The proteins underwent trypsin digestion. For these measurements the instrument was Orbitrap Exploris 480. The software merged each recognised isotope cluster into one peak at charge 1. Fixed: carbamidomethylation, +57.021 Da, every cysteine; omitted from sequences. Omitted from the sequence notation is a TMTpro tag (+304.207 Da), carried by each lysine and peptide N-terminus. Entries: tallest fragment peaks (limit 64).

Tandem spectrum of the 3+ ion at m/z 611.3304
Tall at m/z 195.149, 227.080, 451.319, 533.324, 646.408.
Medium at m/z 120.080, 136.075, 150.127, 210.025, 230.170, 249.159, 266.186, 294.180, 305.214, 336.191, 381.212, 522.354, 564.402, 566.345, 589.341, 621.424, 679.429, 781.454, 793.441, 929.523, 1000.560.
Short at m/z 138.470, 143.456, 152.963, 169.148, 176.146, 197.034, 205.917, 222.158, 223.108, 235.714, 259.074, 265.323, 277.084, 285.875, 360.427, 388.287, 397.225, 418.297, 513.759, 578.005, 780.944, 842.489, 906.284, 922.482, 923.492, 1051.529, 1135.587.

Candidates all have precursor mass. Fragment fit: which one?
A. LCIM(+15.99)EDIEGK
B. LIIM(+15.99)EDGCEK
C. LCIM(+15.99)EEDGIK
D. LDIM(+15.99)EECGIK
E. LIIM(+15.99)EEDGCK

LDIM(+15.99)EECGIK, listed as D.

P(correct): 99%
Annotated peaks: {"451.319": "y1", "646.408": "b3", "533.324": "b2", "621.424": "y3", "781.454": "y4", "305.214": "whole tag", "793.441": "b4", "564.402": "y2", "418.297": "b1", "1051.529": "b6", "923.492": "b5 13C", "922.482": "b5"}